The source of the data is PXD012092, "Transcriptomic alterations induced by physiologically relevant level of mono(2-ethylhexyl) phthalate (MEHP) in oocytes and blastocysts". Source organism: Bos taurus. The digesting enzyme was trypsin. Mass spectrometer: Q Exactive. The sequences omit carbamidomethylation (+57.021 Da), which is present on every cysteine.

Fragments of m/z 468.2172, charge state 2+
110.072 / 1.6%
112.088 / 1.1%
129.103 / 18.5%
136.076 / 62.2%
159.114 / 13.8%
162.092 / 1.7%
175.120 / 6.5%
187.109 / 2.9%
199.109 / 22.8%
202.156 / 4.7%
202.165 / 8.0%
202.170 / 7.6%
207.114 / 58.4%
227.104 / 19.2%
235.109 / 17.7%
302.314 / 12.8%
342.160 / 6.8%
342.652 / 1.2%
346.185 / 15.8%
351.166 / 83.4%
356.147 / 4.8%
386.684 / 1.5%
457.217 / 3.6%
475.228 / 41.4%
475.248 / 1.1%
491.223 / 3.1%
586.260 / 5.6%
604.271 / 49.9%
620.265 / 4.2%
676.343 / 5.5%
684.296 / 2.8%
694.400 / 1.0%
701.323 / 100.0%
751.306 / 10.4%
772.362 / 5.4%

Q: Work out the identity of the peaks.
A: y1+ (175.12), y3+ (346.19), y4+ (475.23), y5+ (604.27), y6+ (701.32), y6++ (351.17), y7+ (772.36), y7++ (386.68), b2+ (235.11), y4-H2O+ (457.22), y5-H2O+ (586.26), y6-NH3+ (684.30), y6-H2O++ (342.16), y6-NH3++ (342.65), a2+ (207.11), internal PE-CO (199.11), internal PE (227.10), internal PEE (356.15), Imm-R-NH3 (112.09), Imm-Y (136.08)

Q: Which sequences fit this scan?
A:
1. YAPEEGNR (prob. 99%)